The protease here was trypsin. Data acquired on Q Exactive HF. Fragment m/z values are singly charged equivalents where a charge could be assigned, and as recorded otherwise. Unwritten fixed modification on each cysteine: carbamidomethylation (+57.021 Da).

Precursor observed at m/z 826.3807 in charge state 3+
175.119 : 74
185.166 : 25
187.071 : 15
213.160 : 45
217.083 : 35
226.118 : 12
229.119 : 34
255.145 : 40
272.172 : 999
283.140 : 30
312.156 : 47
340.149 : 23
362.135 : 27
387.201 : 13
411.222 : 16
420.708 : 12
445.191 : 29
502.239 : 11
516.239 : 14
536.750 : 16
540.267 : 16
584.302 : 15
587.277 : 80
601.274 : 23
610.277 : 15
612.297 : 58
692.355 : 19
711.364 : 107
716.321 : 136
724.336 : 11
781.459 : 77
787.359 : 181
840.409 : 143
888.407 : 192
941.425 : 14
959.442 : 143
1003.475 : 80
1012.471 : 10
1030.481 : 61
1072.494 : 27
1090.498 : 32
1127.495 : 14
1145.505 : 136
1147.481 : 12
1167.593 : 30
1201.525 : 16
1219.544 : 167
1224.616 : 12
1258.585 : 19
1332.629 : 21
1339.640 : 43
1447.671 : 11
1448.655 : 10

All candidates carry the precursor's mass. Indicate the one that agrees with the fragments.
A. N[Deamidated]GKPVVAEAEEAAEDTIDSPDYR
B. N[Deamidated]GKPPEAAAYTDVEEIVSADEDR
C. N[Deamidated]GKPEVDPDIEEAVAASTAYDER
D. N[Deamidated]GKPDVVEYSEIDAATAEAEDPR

D, sequence N[Deamidated]GKPDVVEYSEIDAATAEAEDPR.

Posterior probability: 95%
Explained peaks:
* 175.119 = y1
* 187.071 = int(DA)
* 217.083 = int(SE)
* 229.119 = int(VE)
* 255.145 = y2-NH3
* 272.172 = y2
* 283.140 = b3-H2O
* 312.156 = int(PDV)
* 387.201 = y3
* 411.222 = int(PDVV)
* 420.708 = b8++
* 445.191 = int(SEID)
* 502.239 = b9++
* 516.239 = y4
* 536.750 = b10-H2O++
* 540.267 = int(PDVVE)
* 584.302 = a6
* 587.277 = y5
* 601.274 = b11-H2O++
* 610.277 = b11++
* 612.297 = b6
* 711.364 = b7
* 716.321 = y6
* 724.336 = b13++
* 787.359 = y7
* 840.409 = b8
* 888.407 = y8
* 941.425 = y9-H2O
* 959.442 = y9
* 1003.475 = b9
* 1012.471 = y10-H2O
* 1030.481 = y10
* 1072.494 = b10-H2O
* 1090.498 = b10
* 1127.495 = y11-H2O
* 1145.505 = y11
* 1201.525 = b11-H2O
* 1219.544 = b11
* 1258.585 = y12
* 1332.629 = b12
* 1447.671 = b13